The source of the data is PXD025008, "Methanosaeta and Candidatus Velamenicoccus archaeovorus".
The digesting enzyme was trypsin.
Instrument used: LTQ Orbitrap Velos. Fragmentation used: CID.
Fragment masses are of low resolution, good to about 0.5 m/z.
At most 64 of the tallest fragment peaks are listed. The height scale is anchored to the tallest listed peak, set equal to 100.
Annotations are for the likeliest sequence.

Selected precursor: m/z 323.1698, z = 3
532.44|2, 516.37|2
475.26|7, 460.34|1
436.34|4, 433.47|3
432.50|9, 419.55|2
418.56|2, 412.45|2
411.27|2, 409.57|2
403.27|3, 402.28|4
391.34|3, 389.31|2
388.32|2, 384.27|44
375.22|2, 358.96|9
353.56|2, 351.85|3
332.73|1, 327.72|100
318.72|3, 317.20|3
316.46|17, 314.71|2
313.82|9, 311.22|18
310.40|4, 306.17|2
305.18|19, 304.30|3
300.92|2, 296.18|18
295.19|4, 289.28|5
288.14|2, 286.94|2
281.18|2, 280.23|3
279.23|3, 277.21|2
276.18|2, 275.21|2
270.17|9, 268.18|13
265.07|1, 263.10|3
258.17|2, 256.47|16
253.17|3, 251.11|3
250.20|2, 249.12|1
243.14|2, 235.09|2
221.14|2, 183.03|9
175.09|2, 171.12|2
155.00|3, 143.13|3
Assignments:
mz,ion
327.72,y5 2+
384.27,y6 2+ or y3-H2O
296.18,b3-H2O
183.03,b2-H2O
270.17,y4 2+
289.28,y2
402.28,y3
Best hit: EAIDHINR
Confidence: 99%
Elemental formula: C40H66N14O14 | Share of listed intensity explained: 46% | Order taken from the database: E1-I3, N7-R8